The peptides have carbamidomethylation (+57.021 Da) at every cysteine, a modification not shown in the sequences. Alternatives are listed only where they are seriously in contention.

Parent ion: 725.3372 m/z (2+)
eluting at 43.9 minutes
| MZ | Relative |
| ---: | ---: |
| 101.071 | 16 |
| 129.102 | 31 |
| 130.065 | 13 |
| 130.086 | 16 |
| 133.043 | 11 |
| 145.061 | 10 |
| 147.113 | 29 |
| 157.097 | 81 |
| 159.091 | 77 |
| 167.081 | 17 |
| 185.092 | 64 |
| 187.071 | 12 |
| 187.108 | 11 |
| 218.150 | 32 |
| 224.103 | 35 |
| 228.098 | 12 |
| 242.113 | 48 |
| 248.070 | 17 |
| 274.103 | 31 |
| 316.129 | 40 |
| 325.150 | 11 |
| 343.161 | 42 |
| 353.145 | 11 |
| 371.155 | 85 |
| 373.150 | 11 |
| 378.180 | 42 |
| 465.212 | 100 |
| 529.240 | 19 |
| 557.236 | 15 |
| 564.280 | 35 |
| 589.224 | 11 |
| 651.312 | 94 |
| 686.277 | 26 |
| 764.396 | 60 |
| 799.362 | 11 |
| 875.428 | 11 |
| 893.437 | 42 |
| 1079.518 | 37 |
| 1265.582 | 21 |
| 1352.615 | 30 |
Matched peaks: 465.212 = y4+ | 651.312 = y6+ | 371.155 = b4+ | 157.097 = a2+ | 159.091 = imm W | 185.092 = b2+ | 764.396 = y7+ | 242.113 = b3+ | 378.180 = y3+ | 893.437 = y8+ | 343.161 = a4+ | 316.129 = internal EW | 1079.518 = y9+ | 224.103 = b3-H2O+ | 564.280 = y5+ | 218.150 = y2+ | 274.103 = internal SGE | 129.102 = y1-H2O+ | 1352.615 = y12+ | 147.113 = y1+ | 686.277 = b6+ | 1265.582 = y11+ | 529.240 = a5+ | 167.081 = b2-H2O+ | 248.070 = internal SC | 130.086 = y1-NH3+ | 557.236 = b5+ | 187.071 = internal GE | 373.150 = internal GEW | 353.145 = b4-H2O+ | 799.362 = b7+ | 187.108 = internal SV | 133.043 = imm C(cam) | 875.428 = y8-H2O+ | 145.061 = internal SG
Putative peptide: PSGEWEISVSCAK
Confidence: almost certain, 99%
Modifications: only the fixed ones
Monoisotopic mass: 1448.6606 Da
Mass error: -0.5 ppm
Matched intensity: 95%
Backbone bonds with an ion: 12 of 12
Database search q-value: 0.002
Observed mass: 1448.660 Da

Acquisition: Source species: Mus musculus. Recorded for this sample: strain: CD1; material: plasma; extract: heparin-bound fraction; health: normal pancreas. Peptides were produced with trypsin as the protease. Which instrument? Q Exactive.